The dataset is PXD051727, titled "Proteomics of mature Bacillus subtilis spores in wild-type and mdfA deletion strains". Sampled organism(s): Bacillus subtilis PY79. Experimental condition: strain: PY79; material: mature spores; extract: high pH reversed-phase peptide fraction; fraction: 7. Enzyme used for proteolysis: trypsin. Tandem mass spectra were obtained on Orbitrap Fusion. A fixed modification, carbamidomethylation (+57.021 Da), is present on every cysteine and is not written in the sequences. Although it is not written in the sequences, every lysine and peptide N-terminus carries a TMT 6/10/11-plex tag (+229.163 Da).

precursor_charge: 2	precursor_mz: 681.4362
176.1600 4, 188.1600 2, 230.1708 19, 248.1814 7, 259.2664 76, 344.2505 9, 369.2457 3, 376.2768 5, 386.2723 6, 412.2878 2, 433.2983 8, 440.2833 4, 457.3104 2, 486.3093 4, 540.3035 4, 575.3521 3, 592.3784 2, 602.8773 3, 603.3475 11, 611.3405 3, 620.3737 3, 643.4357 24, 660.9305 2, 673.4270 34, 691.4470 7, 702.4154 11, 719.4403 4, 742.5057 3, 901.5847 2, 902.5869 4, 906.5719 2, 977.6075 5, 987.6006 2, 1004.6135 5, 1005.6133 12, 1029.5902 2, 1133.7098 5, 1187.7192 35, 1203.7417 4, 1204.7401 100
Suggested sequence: RAYVPIGK
Estimated confidence: firm
PTMs: only the fixed ones
Elemental formula: C58[13C]8H110N14[15N]2O14
Mass error: -1.3 ppm
Intensity explained: 24%
Bonds covered: 6 of 7
Precursor neutral mass: 1360.858 Da
Annotation: 230.1708 = cleaved tag | 376.2768 = y1 | 386.2723 = b1 | 433.2983 = y2 | 440.2833 = b2-NH3 | 457.3104 = b2 | 592.3784 = a3 | 603.3475 = b3-NH3 | 620.3737 = b3 | 643.4357 = y4 | 691.4470 = a4 | 702.4154 = b4-NH3 | 719.4403 = b4 | 742.5057 = y5